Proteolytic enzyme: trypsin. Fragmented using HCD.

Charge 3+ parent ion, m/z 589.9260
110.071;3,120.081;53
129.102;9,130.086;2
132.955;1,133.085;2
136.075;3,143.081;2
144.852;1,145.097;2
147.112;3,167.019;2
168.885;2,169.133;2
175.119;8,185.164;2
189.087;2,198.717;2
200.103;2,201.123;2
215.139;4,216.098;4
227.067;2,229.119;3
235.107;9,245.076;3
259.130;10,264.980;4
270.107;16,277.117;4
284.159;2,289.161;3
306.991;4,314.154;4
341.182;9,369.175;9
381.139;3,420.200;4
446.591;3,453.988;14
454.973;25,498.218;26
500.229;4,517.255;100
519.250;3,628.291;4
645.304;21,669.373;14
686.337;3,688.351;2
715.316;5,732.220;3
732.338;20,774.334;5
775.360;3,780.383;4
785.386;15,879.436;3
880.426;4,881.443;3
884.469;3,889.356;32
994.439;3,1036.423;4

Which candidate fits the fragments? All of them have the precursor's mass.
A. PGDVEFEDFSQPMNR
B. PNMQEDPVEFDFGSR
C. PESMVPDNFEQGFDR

A, that is, PGDVEFEDFSQPMNR. b and y ions matched to peaks: 14 for A, 1 for B and 1 for C.

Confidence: 0.99
Fragment annotation:
175.119	y1
289.161	y2
420.200	y3
517.255	y4
259.130	y4^2
645.304	y5
732.338	y6
994.439	y8
270.107	b3
369.175	b4
498.218	b5
774.334	b7
889.356	b8
1036.423	b9
500.229	y4-NH3
628.291	y5-NH3
715.316	y6-NH3
341.182	a4
201.123	int(VE-CO)
216.098	int(SQ)
227.067	int(ED-H2O)
229.119	int(VE)
235.107	int(FS)
245.076	int(ED)
277.117	int(EF)
120.081	imm. F